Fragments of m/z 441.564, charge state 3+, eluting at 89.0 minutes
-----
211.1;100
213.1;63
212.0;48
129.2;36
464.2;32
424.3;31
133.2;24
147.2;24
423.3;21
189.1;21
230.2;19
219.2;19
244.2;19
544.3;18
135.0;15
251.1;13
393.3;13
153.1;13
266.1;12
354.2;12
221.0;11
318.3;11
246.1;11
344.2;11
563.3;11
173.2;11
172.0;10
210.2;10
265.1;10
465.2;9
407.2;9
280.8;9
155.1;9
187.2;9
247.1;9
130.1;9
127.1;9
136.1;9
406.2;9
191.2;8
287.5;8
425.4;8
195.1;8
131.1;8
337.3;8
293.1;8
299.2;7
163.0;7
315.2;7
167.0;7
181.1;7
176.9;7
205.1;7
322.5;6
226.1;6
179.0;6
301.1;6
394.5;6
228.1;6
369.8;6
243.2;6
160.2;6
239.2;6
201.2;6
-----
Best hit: CLKDGAGDVAFVK
Estimated confidence: 99%
Monoisotopic mass: 1321.6700 Da | Bonds covered: 6 of 12 | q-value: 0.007 | From protein: Serotransferrin (TF, P02787) | Organism: Homo sapiens | Measured neutral mass: 1321.670 Da
Peak annotations: 147.2 y1+, 246.1 y2+, 393.3 y3+, 464.2 y4+, 563.3 y5+, 173.2 b3++, 228.1 y2-H2O+, 189.1 a2+, 465.2 y4+ 13C

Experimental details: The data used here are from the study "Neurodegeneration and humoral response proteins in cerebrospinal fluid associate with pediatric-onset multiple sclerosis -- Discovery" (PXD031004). The sample comes from Homo sapiens. Conditions of this sample: material: cerebrospinal fluid; time: first demyelinating attack. The digestion used trypsin. Data were collected on Orbitrap Fusion. Fragment m/z values are accurate only to about 0.5.